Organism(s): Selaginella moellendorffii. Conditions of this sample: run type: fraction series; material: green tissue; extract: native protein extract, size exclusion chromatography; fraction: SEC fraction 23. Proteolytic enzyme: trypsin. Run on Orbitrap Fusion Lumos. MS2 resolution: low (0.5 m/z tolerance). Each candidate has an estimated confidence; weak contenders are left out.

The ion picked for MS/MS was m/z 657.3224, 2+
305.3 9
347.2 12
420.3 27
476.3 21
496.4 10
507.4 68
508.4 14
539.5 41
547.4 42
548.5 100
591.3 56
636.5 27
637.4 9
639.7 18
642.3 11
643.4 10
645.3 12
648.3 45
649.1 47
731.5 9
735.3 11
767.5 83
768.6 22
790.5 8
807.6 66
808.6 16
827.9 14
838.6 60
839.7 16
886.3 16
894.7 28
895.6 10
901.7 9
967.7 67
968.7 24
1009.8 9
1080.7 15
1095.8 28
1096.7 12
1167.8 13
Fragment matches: y3 at 305.3; b3 at 347.2; y4 at 420.3; b4 at 476.3; y5 at 507.4; y5 iso1 at 508.4; y10-18^2 at 539.5; b5 at 547.4; y10^2 at 548.5; y6-18 at 636.5; p-18^2 at 648.3; y7 at 767.5; y7 iso1 at 768.6; b7-17 at 790.5; b7 at 807.6; b7 iso1 at 808.6; y8 at 838.6; y8 iso1 at 839.7; b8 at 894.7; b8 iso1 at 895.6; y9 at 967.7; y9 iso1 at 968.7; b10 at 1080.7; y10 at 1095.8; y10 iso1 at 1096.7; b11 at 1167.8
Candidate: AFQEALFSDASK [0.99]
PTMs: none; Molecular formula: C59H88N14O20; Explained intensity: 78%; Bonds covered: 9 of 11; Residues the ladder does not order: A1-F2, L6-F7